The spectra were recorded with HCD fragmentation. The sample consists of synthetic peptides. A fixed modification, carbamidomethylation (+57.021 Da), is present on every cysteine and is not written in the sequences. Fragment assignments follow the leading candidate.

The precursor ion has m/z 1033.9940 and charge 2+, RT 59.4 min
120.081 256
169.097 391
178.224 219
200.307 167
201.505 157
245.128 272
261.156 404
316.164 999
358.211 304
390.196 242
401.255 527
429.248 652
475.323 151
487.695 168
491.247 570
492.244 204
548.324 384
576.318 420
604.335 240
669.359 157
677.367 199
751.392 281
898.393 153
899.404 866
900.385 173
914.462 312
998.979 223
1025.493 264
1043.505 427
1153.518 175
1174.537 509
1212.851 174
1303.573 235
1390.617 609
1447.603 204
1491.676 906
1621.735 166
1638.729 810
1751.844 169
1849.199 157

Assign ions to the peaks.
y3 at 261.156 | y4 at 390.196 | y5 at 491.247 | y6 at 604.335 | y7 at 751.392 | y8 at 914.462 | y9 at 1043.505 | y10 at 1174.537 | y11 at 1303.573 | y12 at 1390.617 | y13 at 1491.676 | y14 at 1638.729 | y15 at 1751.844 | b2 at 169.097 | b3 at 316.164 | b4 at 429.248 | b5 at 576.318 | b6 at 677.367 | b10 at 1153.518 | y14-NH3 at 1621.735 | a4 at 401.255 | a5 at 548.324 | precursor-NH3++ at 1025.493 | int(PF) at 245.128 | int(PFI) at 358.211 | immonium F at 120.081

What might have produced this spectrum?
APFIFTSEMEYFITEGGK
Match probability: 99%

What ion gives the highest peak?
Assignment for m/z 316.164: b3, i.e. the first 3 residues (APF), charge 1+.